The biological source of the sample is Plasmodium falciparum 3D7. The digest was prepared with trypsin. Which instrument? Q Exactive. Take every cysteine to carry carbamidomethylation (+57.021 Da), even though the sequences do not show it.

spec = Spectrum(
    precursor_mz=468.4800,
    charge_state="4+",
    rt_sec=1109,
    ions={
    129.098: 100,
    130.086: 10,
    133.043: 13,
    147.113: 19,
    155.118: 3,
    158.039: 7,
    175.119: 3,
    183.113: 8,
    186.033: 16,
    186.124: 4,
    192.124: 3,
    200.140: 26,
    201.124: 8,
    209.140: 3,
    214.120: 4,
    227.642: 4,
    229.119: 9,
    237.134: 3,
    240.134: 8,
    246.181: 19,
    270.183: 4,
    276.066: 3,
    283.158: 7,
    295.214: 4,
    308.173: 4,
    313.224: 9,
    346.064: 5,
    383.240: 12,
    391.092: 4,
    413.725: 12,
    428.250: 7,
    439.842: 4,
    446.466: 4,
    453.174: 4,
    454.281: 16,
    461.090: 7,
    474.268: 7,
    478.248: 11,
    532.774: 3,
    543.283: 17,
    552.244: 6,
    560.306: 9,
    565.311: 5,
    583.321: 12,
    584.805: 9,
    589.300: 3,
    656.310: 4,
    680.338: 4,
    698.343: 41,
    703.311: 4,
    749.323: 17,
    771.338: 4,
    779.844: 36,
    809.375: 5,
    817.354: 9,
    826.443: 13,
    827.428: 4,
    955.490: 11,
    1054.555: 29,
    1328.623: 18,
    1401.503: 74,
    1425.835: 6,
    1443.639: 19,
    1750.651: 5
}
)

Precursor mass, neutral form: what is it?
The value is 1869.891 Da, the product of (m/z − 1.00728) and 4.

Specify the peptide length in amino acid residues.
A total of 16 residues.

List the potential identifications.
#1 AKIN[Deamidated]DCNVEKDEAHVK (confidence 0.99)

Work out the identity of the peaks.
130.086: y1-NH3+
133.043: immonium C(cam)
147.113: y1+
183.113: b2-NH3+
186.124: int(NV-CO)
192.124: y3++
200.140: b2+
201.124: int(IN[Deamidated]-CO)
209.140: int(HV-CO)
214.120: int(NV)
227.642: y4++
229.119: int(IN[Deamidated])
237.134: int(HV)
246.181: y2+
276.066: int(DC)
283.158: y5-H2O++
295.214: b3-H2O+
308.173: int(AHV)
313.224: b3+
383.240: y3+
391.092: int(N[Deamidated]DC)
413.725: y7++
428.250: b4+
453.174: int(DEAH)
454.281: y4+
478.248: y8++
543.283: b5+
565.311: y5-H2O+
583.321: y5+
584.805: y10++
656.310: y11-NH3++
680.338: y6-H2O+
698.343: y6+
703.311: b6+
771.338: y13-NH3++
779.844: y13++
817.354: b7+
826.443: y7+
955.490: y8+
1054.555: y9+
1328.623: y11+
1443.639: y12+

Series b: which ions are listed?
b2, b3, b4, b5, b6 and b7.

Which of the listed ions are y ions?
y1, y2, y3, y4, y5, y6, y7, y8, y9, y10, y11, y12 and y13.

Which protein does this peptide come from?
Merozoite surface protein 1 (MSP1, Q8I0U8), residues 1523 to 1538.